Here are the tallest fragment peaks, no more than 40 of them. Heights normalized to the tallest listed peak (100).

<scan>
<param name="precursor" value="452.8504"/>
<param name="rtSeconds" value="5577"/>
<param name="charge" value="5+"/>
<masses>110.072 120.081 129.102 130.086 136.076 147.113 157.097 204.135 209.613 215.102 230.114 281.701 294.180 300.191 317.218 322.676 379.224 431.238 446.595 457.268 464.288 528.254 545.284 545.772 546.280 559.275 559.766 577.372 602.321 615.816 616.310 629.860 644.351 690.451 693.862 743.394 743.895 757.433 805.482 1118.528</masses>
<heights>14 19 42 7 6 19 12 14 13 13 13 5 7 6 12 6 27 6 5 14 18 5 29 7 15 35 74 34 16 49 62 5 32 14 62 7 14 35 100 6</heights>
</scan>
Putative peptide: QPTHESRIGELVGVLVNHFK
Est. probability: 90%
Modifications: none
Molecular formula: C101H162N30O29
Explained intensity: 66%
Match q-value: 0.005
Peaks accounted for: immonium H at 110.07 | immonium F at 120.08 | y1-H2O at 129.10 | y1-NH3 at 130.09 | y1 at 147.11 | internal-VG at 157.10 | y2 at 294.18 | y5++ at 322.68 | y6++ at 379.22 | y3 at 431.24 | y8++ at 457.27 | y4-NH3 at 528.25 | y4 at 545.28 | b10-H2O++ at 559.28 | b10-NH3++ at 559.77 | b11-H2O++ at 615.82 | b11-NH3++ at 616.31 | y5 at 644.35 | b13-H2O++ at 693.86 | b14-H2O++ at 743.39 | b14-NH3++ at 743.90 | y6 at 757.43 | b10-NH3 at 1118.53
Further peaks fit a co-eluting peptide: VDLLFLGK/2 at m/z 452.78, with y2 at 204.14 | b2 at 215.10 | y3 at 317.22 | y4 at 464.29 | y5 at 577.37 | y6 at 690.45 | y7 at 805.48

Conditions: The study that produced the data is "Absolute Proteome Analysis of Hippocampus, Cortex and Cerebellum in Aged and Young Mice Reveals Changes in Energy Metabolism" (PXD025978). Sample from Mus musculus. The sample: strain: C57BL/10J; extract: SDS lysate, MED FASP LysC and trypsin digest. The protease here was trypsin. Measured on Q Exactive HF (HCD).